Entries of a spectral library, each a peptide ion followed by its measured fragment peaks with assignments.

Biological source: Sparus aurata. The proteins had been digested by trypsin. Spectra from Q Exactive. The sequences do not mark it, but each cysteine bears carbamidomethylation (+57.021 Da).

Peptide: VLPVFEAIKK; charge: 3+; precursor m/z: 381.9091
• 86.097(9999) <imm(L/I)>
• 169.133(6806) <internal PV-CO>
• 185.164(6733) <a2>
• 129.102(4025) <y1-H2O>
• 735.435(3064) <y6>
• 197.127(2646) <internal PV>
• 84.081(2361) <imm(K-NH3)>
• 147.112(2163) <y1>
• 120.080(2135) <imm(F)>
• 348.153(1900) <internal FEA>
• 275.206(1540) <y2>
• 213.158(1483) <b2>
• 466.281(1471) <y8++>
• 311.190(1429) <y8+++>
• 130.086(1254) <y1-NH3>
• 834.503(1093) <y7>
• 459.326(794) <y4>
• 588.368(770) <y5>
• 277.117(734) <internal FE>
• 544.274(731) <internal PVFEA>
• 157.133(611)
• 473.237(564) <internal PVFE>
• 84.045(523) <imm(E-H2O)>
• 388.289(500) <y3>
• 102.055(497) <imm(E)>
• 110.071(491)
• 242.185(485) <internal IK>
• 257.196(477) <y2-H2O>
• 344.195(464) <internal PVF>
• 447.221(420) <internal VFEA>
• 219.148(403) <internal VF-CO>
• 368.221(383) <y6++>
• 461.237(377) <internal FEAI>
• 175.118(372)
• 247.143(366) <internal VF>
• 433.242(342)
• 417.755(330) <y7++>
• 245.127(295)
• 136.075(242)
• 143.081(234)
Certainty: 99%

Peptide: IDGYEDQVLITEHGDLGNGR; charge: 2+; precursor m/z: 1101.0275
• 1055.480(9999) <y10>
• 1281.649(8788) <y12>
• 1168.564(6503) <y11>
• 825.391(4589) <y8>
• 516.285(3767) <y5>
• 920.399(3217) <b8>
• 688.334(2932) <y7>
• 987.467(2900) <y18++ M+1>
• 954.436(2394) <y9>
• 1380.720(2339) <y13>
• 1623.798(2287) <y15>
• 964.393(2204)
• 986.965(1864) <y18++>
• 465.160(1857) <internal DGYE>
• 196.456(1621)
• 282.901(1534)
• 785.805(1520)
• 403.200(1484) <y4>
• 1508.775(1478) <y14>
• 1768.090(1424)
• 204.086(1356)
• 442.041(1323)
• 807.311(1317)
• 1237.560(1299)
• 286.138(1196) <b3>
• 692.286(1149)
• 1182.588(1144)
• 1033.476(1135) <b9>
• 421.206(1123)
• 1752.827(1095) <y16>
• 821.326(1030) <b7>
• 785.866(969) <b14++>
• 1996.182(929)
• 1183.610(914)
• 305.532(870)
• 244.092(868) <internal DQ>
• 812.399(862) <y15++>
• 2178.792(848)
• 1286.596(828)
• 2225.091(787)
Certainty: 99%

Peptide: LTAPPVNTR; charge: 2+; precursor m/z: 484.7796
• 86.097(9999) <imm(L/I)>
• 120.080(9691)
• 72.081(5219) <imm(V)>
• 70.065(4194) <imm(P)>
• 342.193(3879) <y6++>
• 185.164(2319)
• 197.127(2274) <b2-H2O>
• 129.102(2267)
• 143.117(2220)
• 84.081(2015)
• 586.327(1987) <y5>
• 136.075(1808)
• 147.112(1803)
• 115.086(1655)
• 683.379(1565) <y6>
• 143.081(1460)
• 175.118(1282) <y1>
• 641.843(1277)
• 187.143(1265) <a2>
• 754.296(1168)
• 102.055(1118)
• 217.096(1077)
• 169.096(1037) <internal AP>
• 141.101(943) <internal AP-CO>
• 84.044(909)
• 130.086(907)
• 361.181(842)
• 293.667(840) <y5++>
• 754.414(838) <y7>
• 171.112(835)
• 215.138(818) <b2>
• 706.320(806)
• 110.071(722)
• 657.287(720)
• 74.060(712) <imm(T)>
• 276.154(666)
• 268.164(662) <b3-H2O>
• 258.143(587)
• 104.053(533)
• 214.117(528) <internal VN>
Certainty: 99%